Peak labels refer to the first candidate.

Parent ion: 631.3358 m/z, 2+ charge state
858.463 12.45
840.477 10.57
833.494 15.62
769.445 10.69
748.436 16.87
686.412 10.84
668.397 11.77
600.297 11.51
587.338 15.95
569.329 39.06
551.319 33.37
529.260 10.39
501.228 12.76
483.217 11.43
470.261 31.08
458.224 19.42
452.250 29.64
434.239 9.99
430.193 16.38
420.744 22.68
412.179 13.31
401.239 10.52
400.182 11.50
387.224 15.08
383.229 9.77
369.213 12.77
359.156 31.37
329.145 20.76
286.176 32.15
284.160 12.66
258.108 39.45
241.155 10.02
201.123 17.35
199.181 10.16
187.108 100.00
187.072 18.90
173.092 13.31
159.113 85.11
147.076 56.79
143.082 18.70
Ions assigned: 147.076 is y2 +AG; 187.108 is b2 +SV; 286.176 is b3 +V; 387.224 is b4 +T; 587.338 is b6 +TV; 686.412 is b7 +V; 369.213 is b4-H2O; 470.261 is b5-H2O; 569.329 is b6-H2O; 668.397 is b7-H2O; 769.445 is b8-H2O; 840.477 is b9-H2O; 159.113 is a2; 143.082 is int(AA); 173.092 is int(TA); 187.072 is int(AD); 201.123 is int(VT); 258.108 is int(AAD); 329.145 is int(AADA); 359.156 is int(TAAD); 401.239 is int(VVTT)
Rank 1: SVVTTVVTAADAAG, probability 90%
Chemical formula: C53H92N14O21; Calculated mass: 1260.6561 Da; Mass error: +0.7 ppm; Explained intensity: 68%; Bonds covered: 6 of 13; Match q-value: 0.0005; Observed mass: 1260.657 Da

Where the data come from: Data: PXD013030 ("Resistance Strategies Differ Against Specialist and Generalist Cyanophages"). Experimental condition: organism: Synechococcus; treatment: cyanophage infection. The proteins had been digested by trypsin. The fragmentation method was HCD, and the measurements were made on Q Exactive.